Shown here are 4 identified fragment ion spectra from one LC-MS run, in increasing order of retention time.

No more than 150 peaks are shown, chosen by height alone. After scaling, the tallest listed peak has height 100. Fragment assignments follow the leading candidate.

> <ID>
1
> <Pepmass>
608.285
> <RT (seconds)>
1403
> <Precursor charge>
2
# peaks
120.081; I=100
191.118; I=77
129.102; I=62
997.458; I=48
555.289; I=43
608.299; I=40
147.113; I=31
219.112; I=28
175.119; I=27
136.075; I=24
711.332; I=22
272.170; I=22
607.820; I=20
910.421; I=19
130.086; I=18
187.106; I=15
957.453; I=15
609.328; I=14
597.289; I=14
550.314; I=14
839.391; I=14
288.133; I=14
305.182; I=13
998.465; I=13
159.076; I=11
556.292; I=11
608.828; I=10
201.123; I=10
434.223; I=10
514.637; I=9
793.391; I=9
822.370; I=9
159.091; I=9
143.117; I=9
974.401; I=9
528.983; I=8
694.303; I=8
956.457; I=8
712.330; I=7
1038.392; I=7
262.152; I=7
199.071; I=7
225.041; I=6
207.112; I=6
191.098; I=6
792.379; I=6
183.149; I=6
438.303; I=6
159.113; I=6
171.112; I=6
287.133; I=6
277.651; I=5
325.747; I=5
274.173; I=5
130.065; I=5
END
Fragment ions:
- y1 +K, 147.113
- y3 +SA, 305.182
- y4 +E, 434.223
- y5 +Y, 597.289
- y6 +N, 711.332
- y7 +Q, 839.391
- y8 +A, 910.421
- y9 +S, 997.458
- b2 +AF, 219.112
- y1-H2O, 129.102
- y1-NH3, 130.086
- y2-NH3, 201.123
- y6-NH3, 694.303
- y7-NH3, 822.370
- b3-H2O, 288.133
- a2, 191.118
- SA internal, 159.076
- SAQ internal, 287.133
- imm(F), 120.081
- imm(Y), 136.075
- y6 isotope, 712.330
- y9 isotope, 998.465
Shortlist:
* AFSAQNYESAK (confidence 99%)
Monoisotopic mass: 1214.5568 Da

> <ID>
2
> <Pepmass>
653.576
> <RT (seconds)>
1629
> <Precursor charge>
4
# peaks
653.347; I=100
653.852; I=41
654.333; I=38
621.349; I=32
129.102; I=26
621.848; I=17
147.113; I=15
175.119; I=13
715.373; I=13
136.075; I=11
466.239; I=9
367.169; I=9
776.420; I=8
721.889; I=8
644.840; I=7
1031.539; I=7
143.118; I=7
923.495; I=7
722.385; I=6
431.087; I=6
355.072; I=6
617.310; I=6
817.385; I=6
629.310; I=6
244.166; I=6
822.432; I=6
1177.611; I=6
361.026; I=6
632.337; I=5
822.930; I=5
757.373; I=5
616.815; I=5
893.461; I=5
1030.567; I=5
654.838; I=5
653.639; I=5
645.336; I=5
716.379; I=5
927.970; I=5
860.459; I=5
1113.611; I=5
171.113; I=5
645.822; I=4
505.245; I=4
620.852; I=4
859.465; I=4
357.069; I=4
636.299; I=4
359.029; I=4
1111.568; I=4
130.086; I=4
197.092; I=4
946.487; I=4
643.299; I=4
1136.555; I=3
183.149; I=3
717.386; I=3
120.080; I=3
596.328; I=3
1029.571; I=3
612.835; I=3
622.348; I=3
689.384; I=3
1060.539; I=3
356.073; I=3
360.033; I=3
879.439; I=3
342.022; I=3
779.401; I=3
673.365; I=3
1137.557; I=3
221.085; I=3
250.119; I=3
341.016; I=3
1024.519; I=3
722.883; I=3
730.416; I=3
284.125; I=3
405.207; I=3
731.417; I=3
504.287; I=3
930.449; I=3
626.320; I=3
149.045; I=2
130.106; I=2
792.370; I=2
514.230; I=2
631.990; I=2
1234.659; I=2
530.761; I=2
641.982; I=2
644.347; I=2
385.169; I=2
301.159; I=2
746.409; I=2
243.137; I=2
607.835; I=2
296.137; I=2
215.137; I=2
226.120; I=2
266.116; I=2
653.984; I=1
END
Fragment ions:
- y1 +R, 175.119
- y4 +SEN, 505.245
- y6 +PI, 715.373
- y11^2+, 616.815
- y12^2+ +I, 673.365
- y13^2+ +P, 721.889
- y16^2+ +GGS, 822.432
- y17^2+ +N, 879.439
- y18^2+ +P, 927.970
- b3 +ASH, 296.137
- b4 +A, 367.169
- b5 +V, 466.239
- b6 +Y, 629.310
- b7 +Q, 757.373
- imm(Y), 136.075
- y6 isotope, 716.379
- y6 2nd isotope, 717.386
- y13^2+ isotope, 722.385
- y13^2+ 2nd isotope, 722.883
- y16^2+ isotope, 822.930
Shortlist:
* ASHAVYQPNGGSPISSTNKPISENR (confidence 99%)
Monoisotopic mass: 2610.2786 Da

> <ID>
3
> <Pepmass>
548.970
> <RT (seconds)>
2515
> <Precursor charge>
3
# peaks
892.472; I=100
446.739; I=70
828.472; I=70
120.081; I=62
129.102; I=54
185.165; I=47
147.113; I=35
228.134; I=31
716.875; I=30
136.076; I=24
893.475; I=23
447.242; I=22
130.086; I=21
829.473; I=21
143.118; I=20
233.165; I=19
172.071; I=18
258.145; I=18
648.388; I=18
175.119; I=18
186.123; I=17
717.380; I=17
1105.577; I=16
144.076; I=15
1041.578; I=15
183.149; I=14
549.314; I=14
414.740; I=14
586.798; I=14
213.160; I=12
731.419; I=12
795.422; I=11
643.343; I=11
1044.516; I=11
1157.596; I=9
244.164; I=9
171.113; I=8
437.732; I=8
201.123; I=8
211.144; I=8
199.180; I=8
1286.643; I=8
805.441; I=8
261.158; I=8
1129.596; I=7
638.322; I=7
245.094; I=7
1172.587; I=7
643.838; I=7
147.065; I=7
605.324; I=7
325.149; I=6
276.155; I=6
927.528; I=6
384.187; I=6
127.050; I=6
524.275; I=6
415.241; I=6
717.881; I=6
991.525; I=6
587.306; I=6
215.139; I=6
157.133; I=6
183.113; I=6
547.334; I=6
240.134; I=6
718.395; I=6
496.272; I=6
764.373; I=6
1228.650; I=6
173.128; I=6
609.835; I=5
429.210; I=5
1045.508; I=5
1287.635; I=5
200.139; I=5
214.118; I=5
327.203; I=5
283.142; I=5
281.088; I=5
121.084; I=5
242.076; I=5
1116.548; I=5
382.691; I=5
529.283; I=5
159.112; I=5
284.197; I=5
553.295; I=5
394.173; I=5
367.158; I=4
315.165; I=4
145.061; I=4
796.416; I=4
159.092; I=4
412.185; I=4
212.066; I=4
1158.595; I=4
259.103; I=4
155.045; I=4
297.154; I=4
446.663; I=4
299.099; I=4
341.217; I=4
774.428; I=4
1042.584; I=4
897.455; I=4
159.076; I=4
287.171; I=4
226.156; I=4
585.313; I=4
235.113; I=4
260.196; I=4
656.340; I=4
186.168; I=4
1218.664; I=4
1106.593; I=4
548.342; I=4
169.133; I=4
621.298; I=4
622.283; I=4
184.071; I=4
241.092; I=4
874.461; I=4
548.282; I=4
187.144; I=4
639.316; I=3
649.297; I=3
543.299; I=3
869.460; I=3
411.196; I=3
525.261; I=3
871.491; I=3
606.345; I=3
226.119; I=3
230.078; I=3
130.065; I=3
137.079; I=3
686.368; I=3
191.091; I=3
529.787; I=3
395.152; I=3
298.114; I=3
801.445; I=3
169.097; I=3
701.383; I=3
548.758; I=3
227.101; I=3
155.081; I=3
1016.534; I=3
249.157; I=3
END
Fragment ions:
- y1 +K, 147.113
- y2 +E, 276.155
- y8, 871.491
- y10^2+ +AD, 529.283
- y11 +D, 1172.587
- y11^2+, 586.798
- y12^2+ +I, 643.343
- y13^2+ +F, 716.875
- b2 +VI, 213.160
- y1-H2O, 129.102
- y1-NH3, 130.086
- y2-H2O, 258.145
- y2-NH3^2+, 130.065
- a2, 185.165
- precursor-NH3^3+, 543.299
- imm(F), 120.081
- imm(F) isotope, 121.084
- a2 isotope, 186.168
- y10^2+ isotope, 529.787
- y11^2+ isotope, 587.306
- y13^2+ isotope, 717.380
- y13^2+ 2nd isotope, 717.881
Shortlist:
* VIFIDADRPSAALEK (confidence 90%)
Monoisotopic mass: 1643.8883 Da
Probable co-eluting peptide: NGSGLINVPM[+15.9949]TFRPK, 3+, precursor 549.63. Ions: b2 172.071, y2 244.164, b3 259.103, b5 429.210, y4 547.334, b7 656.340, y6 795.422, y7 892.472, y9 1105.577, y10 1218.664

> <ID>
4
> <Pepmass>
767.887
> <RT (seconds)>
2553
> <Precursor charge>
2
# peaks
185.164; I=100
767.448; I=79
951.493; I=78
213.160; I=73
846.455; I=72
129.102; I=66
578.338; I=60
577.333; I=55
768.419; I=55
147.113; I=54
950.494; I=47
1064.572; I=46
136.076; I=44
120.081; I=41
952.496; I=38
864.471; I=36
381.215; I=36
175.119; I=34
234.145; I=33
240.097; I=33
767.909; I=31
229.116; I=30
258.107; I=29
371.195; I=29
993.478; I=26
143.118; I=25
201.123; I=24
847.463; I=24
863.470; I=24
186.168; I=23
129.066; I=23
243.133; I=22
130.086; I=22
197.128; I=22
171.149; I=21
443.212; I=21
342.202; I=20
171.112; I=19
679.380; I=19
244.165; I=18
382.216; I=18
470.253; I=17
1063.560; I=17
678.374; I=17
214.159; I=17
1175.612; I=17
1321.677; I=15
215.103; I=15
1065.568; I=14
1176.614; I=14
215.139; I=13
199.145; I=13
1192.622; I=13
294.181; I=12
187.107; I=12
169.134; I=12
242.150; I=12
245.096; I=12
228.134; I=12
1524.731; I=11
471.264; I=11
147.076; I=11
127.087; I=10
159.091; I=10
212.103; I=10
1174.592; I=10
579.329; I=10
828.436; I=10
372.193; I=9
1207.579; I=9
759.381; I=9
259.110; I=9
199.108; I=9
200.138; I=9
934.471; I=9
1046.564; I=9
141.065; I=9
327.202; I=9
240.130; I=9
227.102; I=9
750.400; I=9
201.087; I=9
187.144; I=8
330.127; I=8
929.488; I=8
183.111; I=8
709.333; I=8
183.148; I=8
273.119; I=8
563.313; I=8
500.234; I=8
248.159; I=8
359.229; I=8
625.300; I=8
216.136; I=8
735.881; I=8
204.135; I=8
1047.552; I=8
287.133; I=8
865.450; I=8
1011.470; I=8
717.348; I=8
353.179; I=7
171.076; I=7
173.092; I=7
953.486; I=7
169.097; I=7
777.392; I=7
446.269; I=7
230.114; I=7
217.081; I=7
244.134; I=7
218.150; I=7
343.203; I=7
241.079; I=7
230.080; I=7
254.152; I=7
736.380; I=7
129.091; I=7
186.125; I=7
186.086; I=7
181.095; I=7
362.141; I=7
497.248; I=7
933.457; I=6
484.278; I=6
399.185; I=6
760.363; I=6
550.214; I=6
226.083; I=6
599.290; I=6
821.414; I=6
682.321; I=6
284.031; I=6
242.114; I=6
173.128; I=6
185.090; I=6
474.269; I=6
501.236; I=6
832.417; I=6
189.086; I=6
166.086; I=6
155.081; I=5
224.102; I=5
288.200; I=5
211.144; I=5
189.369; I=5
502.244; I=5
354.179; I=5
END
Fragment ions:
- y1 +K, 147.113
- y2 +S, 234.145
- y5 +SEI, 563.313
- y8 +PSV, 846.455
- y9 +M[+15.9949], 993.478
- y9^2+, 497.248
- y11 +DV, 1207.579
- b2 +LD, 229.116
- b4 +VD, 443.212
- y1-H2O, 129.102
- y1-NH3, 130.086
- y2-H2O, 216.136
- y8-H2O, 828.436
- y9-CH4SO, 929.488
- a2, 201.123
- precursor-CH4SO^2+, 735.881
- precursor-NH3^2+, 759.381
- precursor-CH4SO^2+ isotope, 736.380
- y8 isotope, 847.463
Shortlist:
* LDVDVM[+15.9949]PSVSEISK (confidence 99%)
Monoisotopic mass: 1533.7596 Da
Probable co-eluting peptide: VLEQLSGQTPVFSK, 2+, precursor 766.92. Ions: b2 213.160, b3 342.202, y3 381.215, y5 577.333, y9 950.494

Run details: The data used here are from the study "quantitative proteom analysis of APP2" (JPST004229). The specimen is from Arabidopsis thaliana. Protease: trypsin. Recorded with HCD fragmentation (instrument: Orbitrap Exploris 480).